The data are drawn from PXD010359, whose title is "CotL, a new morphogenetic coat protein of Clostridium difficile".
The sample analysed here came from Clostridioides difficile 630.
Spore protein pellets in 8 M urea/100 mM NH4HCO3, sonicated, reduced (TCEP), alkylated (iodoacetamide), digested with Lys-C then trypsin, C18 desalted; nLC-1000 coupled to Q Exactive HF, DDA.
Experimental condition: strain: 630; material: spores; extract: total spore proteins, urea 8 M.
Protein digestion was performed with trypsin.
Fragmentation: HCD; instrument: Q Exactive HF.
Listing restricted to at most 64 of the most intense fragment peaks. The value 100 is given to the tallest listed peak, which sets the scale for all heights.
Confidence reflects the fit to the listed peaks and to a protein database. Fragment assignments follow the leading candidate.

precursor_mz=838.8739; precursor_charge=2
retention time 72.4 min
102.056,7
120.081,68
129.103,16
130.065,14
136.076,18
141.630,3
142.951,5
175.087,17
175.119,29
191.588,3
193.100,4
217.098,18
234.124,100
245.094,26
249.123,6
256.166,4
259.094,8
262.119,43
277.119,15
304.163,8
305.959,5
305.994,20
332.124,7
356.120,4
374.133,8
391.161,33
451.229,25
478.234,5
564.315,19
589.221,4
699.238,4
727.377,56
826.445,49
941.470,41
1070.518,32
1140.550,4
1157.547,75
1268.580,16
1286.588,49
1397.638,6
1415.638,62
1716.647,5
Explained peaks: 175.119: y1 | 304.163: y2 | 451.229: y3 | 564.315: y4 | 727.377: y5 | 826.445: y6 | 941.470: y7 | 1070.518: y8 | 1157.547: y9 | 1286.588: y10 | 1415.638: y11 | 262.119: b2 | 391.161: b3 | 1268.580: y10-18 | 245.094: b2-17 | 374.133: b3-17 | 589.221: b5-18 | 234.124: a2 | 249.123: internal-FE-28 | 259.094: internal-EE | 277.119: internal-FE | 102.056: imm. E | 120.081: imm. F | 136.076: imm. Y
Rank 1: NFEESEDVYLFER (confidence 0.99)
Modified residues: none
Calculated monoisotopic mass: 1675.7366 Da
Mass error: -2.0 ppm
Bonds covered: 11 of 12
Source protein: Transcriptional regulator, LysR family (CD630_26750, Q183A9)
Neutral mass: 1675.733 Da
Residues whose order the peaks leave open: N1-F2